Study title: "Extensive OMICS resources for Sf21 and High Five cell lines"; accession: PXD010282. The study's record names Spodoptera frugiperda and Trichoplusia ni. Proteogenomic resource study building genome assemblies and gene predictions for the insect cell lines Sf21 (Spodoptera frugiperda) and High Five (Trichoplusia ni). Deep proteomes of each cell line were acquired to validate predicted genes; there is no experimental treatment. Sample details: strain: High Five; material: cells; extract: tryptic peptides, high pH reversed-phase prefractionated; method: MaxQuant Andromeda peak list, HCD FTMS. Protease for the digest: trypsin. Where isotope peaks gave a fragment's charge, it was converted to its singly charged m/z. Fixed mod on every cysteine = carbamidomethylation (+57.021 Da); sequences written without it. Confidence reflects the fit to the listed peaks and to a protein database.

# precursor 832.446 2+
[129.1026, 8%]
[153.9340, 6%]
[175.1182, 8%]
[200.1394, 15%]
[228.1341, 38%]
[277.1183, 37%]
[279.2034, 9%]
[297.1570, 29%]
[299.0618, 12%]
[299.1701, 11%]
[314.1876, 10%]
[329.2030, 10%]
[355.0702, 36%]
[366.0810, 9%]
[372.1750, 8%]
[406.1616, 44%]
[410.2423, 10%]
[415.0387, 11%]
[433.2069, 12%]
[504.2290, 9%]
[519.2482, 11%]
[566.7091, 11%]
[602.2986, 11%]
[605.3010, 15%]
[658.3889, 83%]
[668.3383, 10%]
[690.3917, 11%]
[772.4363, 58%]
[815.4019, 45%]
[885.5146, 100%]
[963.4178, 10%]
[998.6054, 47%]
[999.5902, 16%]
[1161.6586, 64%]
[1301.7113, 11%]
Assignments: 175.12 -> y_1; 200.14 -> a_2; 228.13 -> b_2; 299.17 -> b_3; 658.39 -> y_6; 772.44 -> y_7; 885.51 -> y_8; 998.61 -> y_9; 1161.66 -> y_10
Putative IDs:
* INAGM(ox)YILNPSVLSR: 0.99
Formula: C73H122N20O22S | Theoretical neutral mass: 1662.8763 Da | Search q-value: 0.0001 | Precursor neutral mass: 1662.877 Da | Stretches of unproven order: I1-N2, G4-M5, P10-S14